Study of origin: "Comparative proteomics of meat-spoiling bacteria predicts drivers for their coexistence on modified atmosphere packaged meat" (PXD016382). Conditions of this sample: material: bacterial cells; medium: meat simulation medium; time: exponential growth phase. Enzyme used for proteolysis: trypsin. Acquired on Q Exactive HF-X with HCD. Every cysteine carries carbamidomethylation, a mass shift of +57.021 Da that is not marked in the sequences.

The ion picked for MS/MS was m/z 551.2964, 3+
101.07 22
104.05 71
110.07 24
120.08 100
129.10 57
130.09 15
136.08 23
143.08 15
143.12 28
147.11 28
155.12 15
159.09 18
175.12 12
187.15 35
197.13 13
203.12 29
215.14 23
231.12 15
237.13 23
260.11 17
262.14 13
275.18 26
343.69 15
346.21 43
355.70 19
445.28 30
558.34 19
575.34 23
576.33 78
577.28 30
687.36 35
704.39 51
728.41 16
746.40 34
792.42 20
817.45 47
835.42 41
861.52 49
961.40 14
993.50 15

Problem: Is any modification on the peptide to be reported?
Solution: Nope.

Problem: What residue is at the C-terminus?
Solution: Residue: lysine (K).

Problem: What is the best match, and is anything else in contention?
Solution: KTSQITSAMQMVAGAK (confidence 99%)

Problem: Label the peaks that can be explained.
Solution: imm Q at 101.07; imm M at 104.05; y1-H2O at 129.10; y1-NH3 at 130.09; y1 at 147.11; b3++ at 159.09; y3 at 275.18; y4 at 346.21; y5 at 445.28; y7-NH3 at 687.36; y7 at 704.39; b7-H2O at 728.41; b8 at 817.45; y8 at 835.42; y10 at 993.50

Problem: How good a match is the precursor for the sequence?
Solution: The mass error is +14.5 ppm, as the calculated m/z is 551.2884.

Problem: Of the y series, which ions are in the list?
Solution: y1, y3, y4, y5, y7, y8 and y10.

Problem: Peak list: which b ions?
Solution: b3 and b8.